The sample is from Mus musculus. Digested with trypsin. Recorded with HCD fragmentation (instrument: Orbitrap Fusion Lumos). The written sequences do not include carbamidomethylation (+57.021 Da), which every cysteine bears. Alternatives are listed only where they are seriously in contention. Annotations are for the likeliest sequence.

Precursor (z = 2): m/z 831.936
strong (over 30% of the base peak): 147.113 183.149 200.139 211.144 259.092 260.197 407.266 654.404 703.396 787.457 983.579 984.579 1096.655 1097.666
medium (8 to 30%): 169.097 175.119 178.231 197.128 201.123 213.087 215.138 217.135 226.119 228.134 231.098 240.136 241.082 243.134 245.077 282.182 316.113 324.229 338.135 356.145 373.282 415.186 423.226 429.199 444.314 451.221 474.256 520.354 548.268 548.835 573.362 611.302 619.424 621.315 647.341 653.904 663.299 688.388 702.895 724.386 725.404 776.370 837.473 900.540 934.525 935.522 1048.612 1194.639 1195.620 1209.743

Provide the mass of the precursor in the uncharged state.
1661.857 Da, found by subtracting 1.00728 from the m/z and multiplying the difference by 2.

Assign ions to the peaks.
| m/z | ion |
|---|---|
| 147.113 | y_1 +K |
| 260.197 | y_2 +I |
| 373.282 | y_3 +I |
| 444.314 | y_4 +A |
| 573.362 | y_5 +E |
| 688.388 | y_6 +D |
| 787.457 | y_7 +V |
| 900.540 | y_8 +L |
| 1194.639 | y_10 +LT[+79.9663] |
| 702.895 | y_12 2+ +PI |
| 259.092 | b_2 +EE |
| 356.145 | b_3 +P |
| 983.579 | y_9-H3PO4 |
| 1096.655 | y_10-H3PO4 |
| 548.835 | y_10-H3PO4 2+ |
| 1209.743 | y_11-H3PO4 |
| 653.904 | y_12-H3PO4 2+ |
| 241.082 | b_2-H2O |
| 338.135 | b_3-H2O |
| 451.221 | b_4-H2O |
| 231.098 | a_2 |
| 316.113 | internal DEA |
| 324.229 | internal PIL |
| 415.186 | internal VDEA |
| 429.199 | internal DEAI |
| 984.579 | y_9-H3PO4 isotope |
| 1097.666 | y_10-H3PO4 isotope |

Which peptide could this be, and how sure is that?
EEPILT[+79.9663]LVDEAIIK (confidence 0.99)

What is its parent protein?
Protein kinase C epsilon type (Prkce, P16054), residues 705 to 718.